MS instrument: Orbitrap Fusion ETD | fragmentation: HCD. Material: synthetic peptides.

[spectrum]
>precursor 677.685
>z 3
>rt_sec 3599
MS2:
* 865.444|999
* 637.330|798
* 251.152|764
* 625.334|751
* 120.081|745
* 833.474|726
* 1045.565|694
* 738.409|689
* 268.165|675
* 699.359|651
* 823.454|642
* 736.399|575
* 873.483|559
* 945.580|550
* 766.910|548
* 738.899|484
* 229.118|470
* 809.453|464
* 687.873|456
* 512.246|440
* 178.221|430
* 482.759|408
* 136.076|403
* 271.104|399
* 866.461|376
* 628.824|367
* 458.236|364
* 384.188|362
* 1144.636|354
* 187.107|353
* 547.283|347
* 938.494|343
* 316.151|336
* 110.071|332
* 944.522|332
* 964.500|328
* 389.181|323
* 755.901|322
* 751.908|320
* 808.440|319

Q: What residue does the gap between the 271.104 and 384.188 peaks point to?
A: Subtraction gives 113.084, which matches the residue mass of leucine or isoleucine (L/I) (113.084).

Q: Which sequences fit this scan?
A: HLSDAIVEVEEALIQIHD
Confidence: very high
Alternatives: none found

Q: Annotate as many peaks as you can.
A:
ion	m/z
H immonium	110.07
int VE	229.12
b2	251.15
y2	271.10
int LSD	316.15
y3	384.19
b9^2	482.76
y4	512.25
b10^2	547.28
y5	625.33
b6	637.33
b7	736.40
y6	738.41
y7	809.45
b8	865.44
b8 M+1	866.46
y8	938.49
b9	964.50